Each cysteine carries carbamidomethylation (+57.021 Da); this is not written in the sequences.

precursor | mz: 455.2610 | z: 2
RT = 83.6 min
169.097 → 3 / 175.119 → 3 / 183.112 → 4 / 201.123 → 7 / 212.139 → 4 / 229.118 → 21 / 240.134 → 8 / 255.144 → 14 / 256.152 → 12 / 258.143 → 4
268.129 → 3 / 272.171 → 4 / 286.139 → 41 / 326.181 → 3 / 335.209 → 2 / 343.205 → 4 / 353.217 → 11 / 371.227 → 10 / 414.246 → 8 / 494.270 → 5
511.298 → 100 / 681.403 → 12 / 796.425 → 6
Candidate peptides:
#1 LDGIPAAPR | almost certain, 99%
Formula: C40H68N12O12; Calculated monoisotopic mass: 908.5080 Da; Precursor neutral mass: 908.507 Da; Residues the ladder does not order: none
Labelled peaks:
175.119  y1
272.171  y2
343.205  y3
414.246  y4
511.298  y5
256.152  y5++
681.403  y7
796.425  y8
229.118  b2
286.139  b3
255.144  y2-NH3
326.181  y3-NH3
494.270  y5-NH3
268.129  b3-H2O
201.123  a2
258.143  a3
169.097  PA internal
240.134  PAA internal
353.217  IPAA internal

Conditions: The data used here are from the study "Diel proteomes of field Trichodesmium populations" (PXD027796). Hand-picked colonies rinsed in filtered seawater, collected on 0.2 µm filters and flash frozen; SDS protein extraction, tube-gel trypsin digestion; 4 h C18 nanoLC gradient on a Q Exactive HF, MS1 m/z 380-1280, data-dependent acquisition. Conditions of this sample: organism: Trichodesmium; material: colonies of mixed morphology; setting: open ocean surface, subtropical Atlantic; extract: SDS protein extract, tryptic digest. Peptides were produced with trypsin as the protease. The experiment used Q Exactive HF as its mass spectrometer.